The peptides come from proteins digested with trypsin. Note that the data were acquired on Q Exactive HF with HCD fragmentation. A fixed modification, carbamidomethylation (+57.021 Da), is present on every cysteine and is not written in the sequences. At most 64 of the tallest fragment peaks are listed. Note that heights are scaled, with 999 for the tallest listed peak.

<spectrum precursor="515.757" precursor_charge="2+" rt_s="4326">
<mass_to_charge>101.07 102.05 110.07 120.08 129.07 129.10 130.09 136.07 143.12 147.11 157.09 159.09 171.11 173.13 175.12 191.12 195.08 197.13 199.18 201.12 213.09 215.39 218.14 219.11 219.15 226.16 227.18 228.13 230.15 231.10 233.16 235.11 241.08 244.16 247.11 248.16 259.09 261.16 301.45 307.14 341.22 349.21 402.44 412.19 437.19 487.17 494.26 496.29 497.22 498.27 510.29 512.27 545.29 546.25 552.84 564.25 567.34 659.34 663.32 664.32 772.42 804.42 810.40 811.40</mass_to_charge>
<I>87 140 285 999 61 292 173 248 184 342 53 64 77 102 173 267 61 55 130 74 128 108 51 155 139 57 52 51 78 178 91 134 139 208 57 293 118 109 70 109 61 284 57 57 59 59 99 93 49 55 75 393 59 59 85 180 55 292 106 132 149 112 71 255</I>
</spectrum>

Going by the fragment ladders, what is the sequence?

A precursor at m/z 515.757 with charge 2+ means a neutral mass of 1029.499 Da.

y ladder as read from the C-terminus, with water plus a proton (19.018) as the base:
y1 147.11: +128.09 = K
y2 248.16: +101.05 = T
y3 349.21: +101.05 = T
y4 512.27: +163.06 = Y
y5 659.34: +147.07 = F
y6 772.42: +113.08 = L/I
Remaining mass between the last y ion and MH+: 258.09 = perhaps E + E

Combined: [gap 258.09]LFYTTK. These steps give only the mass of each gap. I and L are not distinguished.

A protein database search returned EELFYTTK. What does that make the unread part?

EE weighs 258.085, for the gap of 258.09.
The peptide's calculated mass is 1029.502 Da.

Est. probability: 99%
Fragment annotation: 102.05 (a1), 120.08 (F immonium), 129.10 (y1-H2O), 130.09 (y1-NH3), 136.07 (Y immonium), 147.11 (y1), 230.15 (y2-H2O), 231.10 (a2), 233.16 (int(LF-CO)), 241.08 (b2-H2O), 248.16 (y2), 259.09 (b2), 261.16 (int(LF)), 349.21 (y3), 412.19 (int(FYT)), 494.26 (y4-H2O), 512.27 (y4), 659.34 (y5), 772.42 (y6)